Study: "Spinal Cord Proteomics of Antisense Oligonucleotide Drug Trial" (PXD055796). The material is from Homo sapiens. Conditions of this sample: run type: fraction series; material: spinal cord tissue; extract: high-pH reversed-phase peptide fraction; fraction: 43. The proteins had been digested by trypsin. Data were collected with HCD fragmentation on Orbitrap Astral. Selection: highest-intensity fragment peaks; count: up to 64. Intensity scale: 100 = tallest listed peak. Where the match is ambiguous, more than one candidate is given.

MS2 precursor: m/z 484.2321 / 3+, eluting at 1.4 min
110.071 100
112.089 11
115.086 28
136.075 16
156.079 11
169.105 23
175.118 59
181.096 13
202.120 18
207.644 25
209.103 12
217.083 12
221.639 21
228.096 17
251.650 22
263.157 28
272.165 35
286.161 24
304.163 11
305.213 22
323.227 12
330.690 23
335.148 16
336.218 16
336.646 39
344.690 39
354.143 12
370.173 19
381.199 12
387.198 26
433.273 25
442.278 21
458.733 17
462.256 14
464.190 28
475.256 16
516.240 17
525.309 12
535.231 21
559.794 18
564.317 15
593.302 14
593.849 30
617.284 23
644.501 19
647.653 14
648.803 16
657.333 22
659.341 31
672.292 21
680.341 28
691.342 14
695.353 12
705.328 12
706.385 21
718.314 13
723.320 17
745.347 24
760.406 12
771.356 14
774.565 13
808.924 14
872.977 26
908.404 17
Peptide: (tmtpro)-QC(cam)SVHAEC(cam)R
Probability: 0.99
Modifications: a TMTpro tag on the N-terminus, carbamidomethylation on C2 and carbamidomethylation on C8 | Formula: C51[13C]7H96N18[15N]2O19S2 | Monoisotopic mass: 1449.6778 Da | Precursor mass error: -2.3 ppm | Matched intensity: 30% | Protein match: Nidogen-1 (NID1, P14543) | Protein's organism: Homo sapiens | Measured neutral mass: 1449.674 Da | Order not shown by the fragments: none
Fragment ions:
- immonium H, 110.07
- y1, 175.12
- cleaved tag, 305.21
- y2, 335.15
- y5++, 336.65
- b1, 433.27
- b5++, 458.73
- y3, 464.19
- y4, 535.23
- b2, 593.30
- y5, 672.29
- b3, 680.34
- y6, 771.36